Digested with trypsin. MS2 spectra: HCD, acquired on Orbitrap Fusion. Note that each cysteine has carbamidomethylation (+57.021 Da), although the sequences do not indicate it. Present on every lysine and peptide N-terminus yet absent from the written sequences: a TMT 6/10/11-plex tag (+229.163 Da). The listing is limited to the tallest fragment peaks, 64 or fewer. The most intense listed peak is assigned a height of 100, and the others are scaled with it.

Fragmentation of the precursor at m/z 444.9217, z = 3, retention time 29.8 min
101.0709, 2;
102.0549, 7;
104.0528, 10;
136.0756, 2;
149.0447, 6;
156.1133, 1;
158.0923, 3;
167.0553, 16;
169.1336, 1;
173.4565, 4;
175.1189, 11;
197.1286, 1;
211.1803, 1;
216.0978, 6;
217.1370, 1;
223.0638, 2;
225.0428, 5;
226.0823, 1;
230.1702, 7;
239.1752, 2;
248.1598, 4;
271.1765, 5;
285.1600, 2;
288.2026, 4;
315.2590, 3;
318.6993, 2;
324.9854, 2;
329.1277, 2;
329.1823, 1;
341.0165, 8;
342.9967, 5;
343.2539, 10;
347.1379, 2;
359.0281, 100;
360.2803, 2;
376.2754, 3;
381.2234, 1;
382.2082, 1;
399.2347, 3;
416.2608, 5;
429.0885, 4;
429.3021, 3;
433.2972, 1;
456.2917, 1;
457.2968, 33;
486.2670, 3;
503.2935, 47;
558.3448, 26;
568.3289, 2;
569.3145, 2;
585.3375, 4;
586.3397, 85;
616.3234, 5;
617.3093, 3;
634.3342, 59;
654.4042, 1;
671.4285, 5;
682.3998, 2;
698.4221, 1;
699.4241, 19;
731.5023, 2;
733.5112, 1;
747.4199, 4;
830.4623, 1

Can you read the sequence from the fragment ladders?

With m/z 444.9217 and charge 3+, the precursor has a neutral mass of 1331.743 Da.

The y series is read from the C-terminus and starts from water plus a proton (19.018):
y1 175.1189: +156.1011 = R
y2 288.2026: +113.0837 = L/I
y3 416.2608: +128.0582 = Q
y4 503.2935: +87.0327 = S
y5 634.3342: +131.0407 = M
y6 747.4199: +113.0857 = L/I
Gap between the last y ion and the whole peptide (MH+): 585.33 = a gap that this step does not resolve

The b series goes from the N-terminus, and its starting value is a proton (1.007):
b1 343.2539: +342.2466 = L/I with the terminal +229.16
b2 457.2968: +114.0429 = N
b3 586.3397: +129.0429 = E
b4 699.4241: +113.0844 = L/I
b5 830.4623: +131.0382 = M

Matched peptide: LNELMSQIR. Calculated mass: 1331.743 Da. Note that the steps do not separate L from I.

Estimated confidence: confident
Assigned peaks: imm Q at 101.0709, imm E at 102.0549, imm M at 104.0528, y1-NH3 at 158.0923, y1 at 175.1189, int SQ at 216.0978, whole tag at 230.1702, y2-NH3 at 271.1765, y2 at 288.2026, a1 at 315.2590, int MSQ-H2O at 329.1277, int SQI at 329.1823, b1 at 343.2539, int MSQ at 347.1379, y3-NH3 at 399.2347, y3 at 416.2608, a2 at 429.3021, b2 at 457.2968, y4-NH3 at 486.2670, y4 at 503.2935, a3 at 558.3448, b3-H2O at 568.3289, b3-NH3 at 569.3145, b3 at 586.3397, y5-H2O at 616.3234, y5-NH3 at 617.3093, y5 at 634.3342, a4 at 671.4285, b4-NH3 at 682.3998, b4 at 699.4241, y6 at 747.4199, b5 at 830.4623